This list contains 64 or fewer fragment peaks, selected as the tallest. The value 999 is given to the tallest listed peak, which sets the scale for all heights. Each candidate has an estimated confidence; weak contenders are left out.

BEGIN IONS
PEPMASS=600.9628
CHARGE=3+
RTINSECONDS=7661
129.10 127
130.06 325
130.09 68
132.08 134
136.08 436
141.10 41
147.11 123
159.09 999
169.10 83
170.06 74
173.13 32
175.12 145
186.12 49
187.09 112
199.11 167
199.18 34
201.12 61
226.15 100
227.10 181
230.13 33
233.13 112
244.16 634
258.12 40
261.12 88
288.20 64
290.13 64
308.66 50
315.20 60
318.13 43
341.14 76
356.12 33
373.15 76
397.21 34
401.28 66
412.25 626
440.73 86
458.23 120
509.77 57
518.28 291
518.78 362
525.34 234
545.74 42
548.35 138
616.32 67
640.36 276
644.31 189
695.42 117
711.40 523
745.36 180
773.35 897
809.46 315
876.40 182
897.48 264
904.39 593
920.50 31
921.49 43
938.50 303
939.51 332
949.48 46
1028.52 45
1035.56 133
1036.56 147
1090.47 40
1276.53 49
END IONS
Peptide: TREAWEMWADIPAPK
Reliability: confident
Lower-ranked matches: -
Modified residues: none; Chemical formula: C82H121N21O23S; Calculated monoisotopic mass: 1799.8665 Da; Mass error: +0.0 ppm; Share of listed intensity explained: 60%; Cleavages seen: 11 of 14; Protein's organism: Sparus aurata; Residues the ladder does not order: T1-A4
Peaks accounted for: y1-18 (129.10) | y1-17 (130.09) | int(PA-28) (141.10) | y1 (147.11) | immonium W (159.09) | int(PA) (169.10) | y2-18 (226.15) | int(AW-28) (230.13) | y2 (244.16) | int(AW) (258.12) | int(MW-28) (290.13) | y3 (315.20) | int(MW) (318.13) | int(WAD) (373.15) | int(ADIP) (397.21) | y4 (412.25) | y8-17(2+) (440.73) | b4 (458.23) | y5 (525.34) | b8(2+) (545.74) | a5 (616.32) | y6 (640.36) | b5 (644.31) | y7 (711.40) | a6 (745.36) | b6 (773.35) | a7 (876.40) | y8 (897.48) | b7 (904.39) | y9 (1028.52) | b8 (1090.47) | b10 (1276.53)
Further peaks fit a co-eluting peptide: YPENFFLLR (2+, m/z 599.82): y1 (175.12) | b2 (261.12) | y2 (288.20) | y3 (401.28) | y4 (548.35) | y5 (695.42) | y6 (809.46) | y7 (938.50) | y8 (1035.56)

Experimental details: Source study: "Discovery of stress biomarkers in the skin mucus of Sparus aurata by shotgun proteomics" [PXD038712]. Origin (species): Sparus aurata. Conditions of this sample: material: skin mucus; treatment: hypoxia. The protein sample was treated with trypsin for digestion. Mass spectrometer used: Q Exactive.